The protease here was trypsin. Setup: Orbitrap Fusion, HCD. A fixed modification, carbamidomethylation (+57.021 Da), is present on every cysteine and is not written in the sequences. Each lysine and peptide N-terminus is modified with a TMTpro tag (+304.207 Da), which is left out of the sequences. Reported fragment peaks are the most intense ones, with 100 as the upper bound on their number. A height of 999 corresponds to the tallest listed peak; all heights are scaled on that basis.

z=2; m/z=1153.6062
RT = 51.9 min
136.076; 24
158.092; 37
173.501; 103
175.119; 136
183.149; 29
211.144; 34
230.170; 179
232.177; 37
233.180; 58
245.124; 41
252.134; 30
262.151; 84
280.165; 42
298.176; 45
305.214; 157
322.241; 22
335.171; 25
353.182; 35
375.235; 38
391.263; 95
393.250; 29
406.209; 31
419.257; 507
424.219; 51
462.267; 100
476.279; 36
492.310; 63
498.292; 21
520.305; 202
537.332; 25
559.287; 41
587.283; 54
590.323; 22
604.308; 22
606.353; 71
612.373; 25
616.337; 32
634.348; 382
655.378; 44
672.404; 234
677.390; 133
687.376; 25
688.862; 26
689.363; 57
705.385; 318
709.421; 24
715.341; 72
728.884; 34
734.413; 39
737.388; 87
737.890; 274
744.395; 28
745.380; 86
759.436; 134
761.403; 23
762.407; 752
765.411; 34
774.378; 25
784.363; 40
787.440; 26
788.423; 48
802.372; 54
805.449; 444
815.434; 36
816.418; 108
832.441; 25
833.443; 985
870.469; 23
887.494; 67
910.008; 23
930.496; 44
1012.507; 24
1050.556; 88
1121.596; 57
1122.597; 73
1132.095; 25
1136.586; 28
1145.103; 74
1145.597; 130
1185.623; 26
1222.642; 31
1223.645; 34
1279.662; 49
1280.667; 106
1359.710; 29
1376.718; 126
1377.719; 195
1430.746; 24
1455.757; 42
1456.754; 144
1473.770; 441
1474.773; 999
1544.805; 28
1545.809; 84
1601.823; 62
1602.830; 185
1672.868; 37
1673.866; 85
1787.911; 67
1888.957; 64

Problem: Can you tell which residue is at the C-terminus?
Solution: Arginine, symbol R.

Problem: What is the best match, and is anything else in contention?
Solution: NTNAGAPPGTAYQSPLSLSR
Reliability: very high, 99%

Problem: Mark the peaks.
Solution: immonium Y 136.076 | y1-NH3 158.092 | y1 175.119 | internal-PL-CO 183.149 | internal-PL 211.144 | y2-NH3 245.124 | internal-PPG 252.134 | y2 262.151 | internal-SPL-H2O 280.165 | internal-SPL 298.176 | cleaved tag 305.214 | internal-PPGT 353.182 | y3 375.235 | a1 391.263 | b1 419.257 | internal-PPGTA 424.219 | y4 462.267 | a2 492.310 | internal-PLSLS 498.292 | b2 520.305 | internal-PPGTAY 587.283 | a3 606.353 | b3-H2O 616.337 | b3 634.348 | y6-NH3 655.378 | y6 672.404 | a4 677.390 | b4-H2O 687.376 | y13^2+ 688.862 | b4 705.385 | a5 734.413 | y14^2+ 737.388 | b5-H2O 744.395 | b5-NH3 745.380 | y7 759.436 | b5 762.407 | a6 805.449 | b6-H2O 815.434 | b6-NH3 816.418 | b6 833.443 | y8-NH3 870.469 | y8 887.494 | b7 930.496 | y9 1050.556 | y10 1121.596 | y10 isotope 1122.597 | parent-NH3^2+ 1145.103 | parent-NH3^2+ isotope 1145.597 | b10 1185.623 | y11 1222.642 | y11 isotope 1223.645 | y12 1279.662 | y13 1376.718 | y13 isotope 1377.719 | y14-H2O 1455.757 | y14-NH3 1456.754 | y14 1473.770 | y15 1544.805 | y16 1601.823 | y17 1672.868

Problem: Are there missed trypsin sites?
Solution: Missed sites: 0.

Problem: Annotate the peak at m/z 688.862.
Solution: Peak m/z 688.862 -> y13^2+: the last 13 residues (PGTAYQSPLSLSR), charge 2+.